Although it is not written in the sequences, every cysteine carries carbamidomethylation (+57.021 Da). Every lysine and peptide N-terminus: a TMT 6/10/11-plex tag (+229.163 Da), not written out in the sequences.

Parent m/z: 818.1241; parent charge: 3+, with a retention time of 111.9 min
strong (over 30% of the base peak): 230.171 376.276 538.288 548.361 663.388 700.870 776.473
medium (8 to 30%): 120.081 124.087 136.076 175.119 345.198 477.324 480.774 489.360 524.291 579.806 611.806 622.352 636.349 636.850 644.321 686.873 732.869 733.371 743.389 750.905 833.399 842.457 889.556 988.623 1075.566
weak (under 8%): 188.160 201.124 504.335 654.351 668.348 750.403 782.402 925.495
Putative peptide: DKEEDM(ox)LEVLLDATK - secure, 99%
Molecular formula: C98[13C]12H185N20[15N]3O36S
Calculated monoisotopic mass: 2451.3387 Da
Mass error: +4.8 ppm
Share of listed intensity explained: 62%
Backbone bonds with an ion: 12 of 14
Organism: Mus musculus
Neutral mass: 2451.350 Da
Labelled peaks:
y1	376.276
y2	477.324
y3	548.361
y4	663.388
y5	776.473
y6	889.556
y7	988.623
b1	345.198
b4^2	480.774
b5	1075.566
b5^2	538.288
b6^2	611.806
b7^2	668.348
b8^2	732.869
b9^2	782.402
whole tag	230.171
b8^2 13C	733.371

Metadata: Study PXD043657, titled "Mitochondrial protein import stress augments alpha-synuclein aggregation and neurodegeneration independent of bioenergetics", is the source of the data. organism=Mus musculus. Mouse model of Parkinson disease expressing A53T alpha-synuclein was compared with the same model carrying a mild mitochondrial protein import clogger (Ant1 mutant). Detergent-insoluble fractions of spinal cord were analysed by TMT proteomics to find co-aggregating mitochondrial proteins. The sample: material: spinal cord, Triton X-100 insoluble fraction; extract: 0.5% Triton X-100 insoluble fraction. Cleaved with trypsin. Data acquired on Orbitrap Fusion Lumos.